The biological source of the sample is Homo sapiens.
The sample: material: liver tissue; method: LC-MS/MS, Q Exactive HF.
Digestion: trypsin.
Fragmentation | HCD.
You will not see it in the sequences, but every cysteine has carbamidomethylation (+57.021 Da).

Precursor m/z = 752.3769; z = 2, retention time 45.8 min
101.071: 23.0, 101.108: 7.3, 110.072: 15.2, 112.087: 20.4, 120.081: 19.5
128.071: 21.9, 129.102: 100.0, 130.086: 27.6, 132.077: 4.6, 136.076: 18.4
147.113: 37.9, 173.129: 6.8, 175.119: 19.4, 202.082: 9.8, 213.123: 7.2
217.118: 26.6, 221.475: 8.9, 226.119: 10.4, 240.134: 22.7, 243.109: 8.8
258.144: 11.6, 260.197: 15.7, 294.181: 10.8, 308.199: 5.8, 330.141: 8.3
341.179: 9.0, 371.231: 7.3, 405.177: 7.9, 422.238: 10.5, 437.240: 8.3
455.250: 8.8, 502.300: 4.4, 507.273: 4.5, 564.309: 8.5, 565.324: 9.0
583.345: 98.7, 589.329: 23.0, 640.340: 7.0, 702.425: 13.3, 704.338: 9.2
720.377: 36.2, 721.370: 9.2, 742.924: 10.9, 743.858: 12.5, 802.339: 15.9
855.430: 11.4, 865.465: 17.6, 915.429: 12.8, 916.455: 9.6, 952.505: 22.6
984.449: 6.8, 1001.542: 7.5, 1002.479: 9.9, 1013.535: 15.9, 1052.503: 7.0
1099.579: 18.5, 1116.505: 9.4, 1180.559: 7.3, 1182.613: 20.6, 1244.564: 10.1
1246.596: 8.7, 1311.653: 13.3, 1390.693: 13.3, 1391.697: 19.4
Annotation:
147.11 y1
260.20 y2
502.30 y4
589.33 y5
702.43 y6
865.47 y7
952.51 y8
1099.58 y9
1246.60 y10
258.14 b2
405.18 b3
802.34 b6
915.43 b7
1002.48 b8
1116.51 b9
1244.56 b10
129.10 y1-H2O
130.09 y1-NH3
371.23 y3-NH3
1182.61 y10-CH4SO
1311.65 y11-CH4SO
240.13 b2-H2O
984.45 b8-H2O
1052.50 b9-CH4SO
1180.56 b10-CH4SO
101.11 a1
720.38 p-CH4SO^2+
743.86 p-NH3^2+
330.14 SNQ internal
101.07 imm(Q)
120.08 imm(F)
136.08 imm(Y)
Match: KEM[Oxidation]FSYLSNQIK (99%)
PTMs: oxidation on M3; Chemical formula: C67H106N16O21S; Precursor mass error: -3.1 ppm; Intensity explained: 56%; Cleavages seen: 10 of 11; Organism: Homo sapiens; Residues the ladder does not order: K1-E2